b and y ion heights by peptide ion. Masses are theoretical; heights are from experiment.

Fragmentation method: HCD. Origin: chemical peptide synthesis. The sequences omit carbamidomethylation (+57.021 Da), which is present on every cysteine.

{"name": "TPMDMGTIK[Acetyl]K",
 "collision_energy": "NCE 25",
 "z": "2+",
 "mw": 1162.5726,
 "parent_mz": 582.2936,
 "mz": [147.113, 199.108, 317.218, 330.148, 430.302, 445.175, 483.243, 531.350, 531.770, 576.216, 588.372, 719.412, 734.285, 834.439, 847.369, 965.479, 1017.474, 1062.532],
 "y": [13, 15, 12, 4, 3, 12, 12, 4, 100, 6, 24, 20, 1, 34, 2, 32, 5, 4],
 "ion": ["y1", "b2", "y2", "b3", "y3", "b4", "y8^2", "y4", "y9^2", "b5", "y5", "y6", "b7", "y7", "b8", "y8", "b9", "y9"]}

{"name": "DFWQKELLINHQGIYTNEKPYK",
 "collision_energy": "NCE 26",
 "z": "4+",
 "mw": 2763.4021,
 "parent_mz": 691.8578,
 "mz": [147.113, 263.103, 407.229, 440.232, 493.253, 521.764, 531.267, 535.324, 606.817, 664.366, 670.846, 687.365, 730.064, 739.375, 772.750, 776.899, 796.397, 805.410, 834.378, 834.776, 852.939, 861.952, 873.439, 879.457, 943.483, 947.462, 1042.520, 1060.546],
 "y": [40, 20, 60, 40, 20, 40, 40, 20, 20, 20, 20, 100, 40, 40, 20, 20, 60, 40, 20, 60, 60, 80, 40, 60, 60, 40, 20, 20],
 "ion": ["y1", "b2", "y3", "y7^2", "y12^3", "y8^2", "y13^3", "y4", "y10^2", "y5", "y11^2", "y17^3", "y18^3", "y12^2", "y19^3", "b12^2", "y13^2", "b13^2", "b6", "y20^3", "y14^2", "b14^2", "b21^3", "y7", "b15^2", "b7", "y8", "b8"]}

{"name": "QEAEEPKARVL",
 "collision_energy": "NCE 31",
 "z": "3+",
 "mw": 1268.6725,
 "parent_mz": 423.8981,
 "mz": [132.102, 231.170, 258.108, 293.705, 342.232, 387.271, 406.753, 458.309, 471.274, 506.793, 569.796, 571.314, 586.404, 683.456, 812.499, 941.541],
 "y": [3, 2, 2, 3, 100, 7, 3, 63, 15, 47, 1, 7, 42, 78, 12, 2],
 "ion": ["y1", "y2", "b2", "y5^2", "y6^2", "y3", "y7^2", "y4", "y8^2", "y9^2", "b10^2", "y10^2", "y5", "y6", "y7", "y8"]}

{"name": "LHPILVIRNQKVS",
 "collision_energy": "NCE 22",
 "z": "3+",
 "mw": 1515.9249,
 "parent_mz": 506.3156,
 "mz": [251.150, 528.837, 633.898, 656.914],
 "y": [44, 1, 100, 1],
 "ion": ["b2", "b9^2", "y11^2", "b11^2"]}

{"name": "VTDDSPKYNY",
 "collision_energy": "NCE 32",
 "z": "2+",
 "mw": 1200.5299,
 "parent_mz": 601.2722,
 "mz": [182.081, 201.123, 296.124, 316.150, 342.671, 431.177, 459.187, 518.209, 587.282, 615.262, 684.335, 743.357, 771.367, 886.394, 906.420, 1001.421, 1020.463, 1102.469],
 "y": [51, 100, 14, 7, 1, 8, 8, 5, 13, 1, 75, 2, 25, 18, 6, 37, 7, 25],
 "ion": ["y1", "b2", "y2", "b3", "y5^2", "b4", "y3", "b5", "y4", "b6", "y5", "b7", "y6", "y7", "b8", "y8", "b9", "y9"]}

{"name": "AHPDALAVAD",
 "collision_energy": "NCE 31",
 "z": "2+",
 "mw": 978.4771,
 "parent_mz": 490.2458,
 "mz": [134.045, 205.082, 209.103, 303.156, 304.150, 338.674, 388.208, 421.183, 492.220, 605.304, 676.341, 775.410, 846.447],
 "y": [23, 55, 11, 3, 3, 8, 1, 3, 9, 25, 100, 41, 2],
 "ion": ["y1", "y2", "b2", "b6^2", "y3", "b7^2", "b8^2", "b4", "b5", "b6", "b7", "b8", "b9"]}

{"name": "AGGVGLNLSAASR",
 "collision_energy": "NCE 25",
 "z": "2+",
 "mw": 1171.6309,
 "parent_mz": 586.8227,
 "mz": [129.066, 175.119, 186.087, 262.151, 285.156, 333.188, 342.177, 404.225, 444.749, 455.261, 491.257, 494.283, 522.793, 551.304, 569.304, 604.341, 682.388, 718.384, 769.420, 831.468, 888.490, 911.495, 987.558, 1044.580],
 "y": [2, 2, 12, 7, 23, 8, 10, 12, 2, 14, 42, 11, 9, 6, 7, 26, 6, 59, 1, 19, 100, 1, 2, 1],
 "ion": ["b2", "y1", "b3", "y2", "b4", "y3", "b5", "y4", "y9^2", "b6", "y5", "y10^2", "y11^2", "y12^2", "b7", "y6", "b8", "y7", "b9", "y8", "y9", "b11", "y10", "y11"]}

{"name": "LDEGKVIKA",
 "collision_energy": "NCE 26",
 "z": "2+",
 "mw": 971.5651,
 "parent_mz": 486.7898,
 "mz": [218.150, 229.118, 331.234, 358.161, 372.734, 430.248, 430.302, 442.266, 543.277, 615.419, 642.346, 744.461, 755.430, 859.488],
 "y": [60, 90, 9, 15, 49, 66, 8, 31, 11, 52, 48, 100, 82, 96],
 "ion": ["y2", "b2", "y3", "b3", "y7^2", "y8^2", "y4", "b8^2", "b5", "y6", "b6", "y7", "b7", "y8"]}